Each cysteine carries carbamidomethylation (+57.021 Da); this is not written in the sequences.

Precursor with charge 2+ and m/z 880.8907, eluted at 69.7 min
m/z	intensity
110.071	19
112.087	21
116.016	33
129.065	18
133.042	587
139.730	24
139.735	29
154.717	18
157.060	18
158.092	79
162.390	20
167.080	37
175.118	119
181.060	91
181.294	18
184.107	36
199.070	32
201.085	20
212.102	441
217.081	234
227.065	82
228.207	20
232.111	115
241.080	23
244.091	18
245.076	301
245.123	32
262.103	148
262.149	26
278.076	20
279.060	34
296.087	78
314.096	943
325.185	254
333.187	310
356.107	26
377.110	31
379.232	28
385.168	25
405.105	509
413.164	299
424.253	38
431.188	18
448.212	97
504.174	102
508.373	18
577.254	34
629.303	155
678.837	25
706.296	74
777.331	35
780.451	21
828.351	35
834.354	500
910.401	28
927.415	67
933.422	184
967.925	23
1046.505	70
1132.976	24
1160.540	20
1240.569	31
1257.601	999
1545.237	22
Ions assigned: 112.087 (imm. R-NH3), 129.065 (GA internal), 133.042 (imm. C(cam)), 158.092 (y1-NH3), 175.118 (y1), 184.107 (PN-CO internal), 201.085 (AE internal), 212.102 (PN internal), 217.081 (a2), 227.065 (b2-H2O), 245.076 (b2), 245.123 (y2-NH3), 262.149 (y2), 325.185 (PNL internal), 333.187 (y3), 377.110 (a3), 405.105 (b3), 424.253 (VPNL internal), 431.188 (y4-NH3), 448.212 (y4), 504.174 (b4), 577.254 (y5), 629.303 (y12²⁺), 678.837 (y13²⁺), 706.296 (y6), 777.331 (y7), 828.351 (b7), 834.354 (y8), 927.415 (b8), 933.422 (y9), 1046.505 (y10), 1160.540 (y11), 1240.569 (y12-NH3), 1257.601 (y12)
Top hit: DECVPNLVGAEEDASR
Confidence: near certain
Next best: none found
Calculated mass: 1759.7683 Da; Protein's organism: Brugia malayi; Measured neutral mass: 1759.767 Da; Order not fixed by the main ion series: D1-E2

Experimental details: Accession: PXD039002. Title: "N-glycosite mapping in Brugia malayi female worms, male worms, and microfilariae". The sample was taken from Brugia malayi. Enzymatic digestion was performed using trypsin. Spectra were acquired by HCD fragmentation; the instrument was Q Exactive.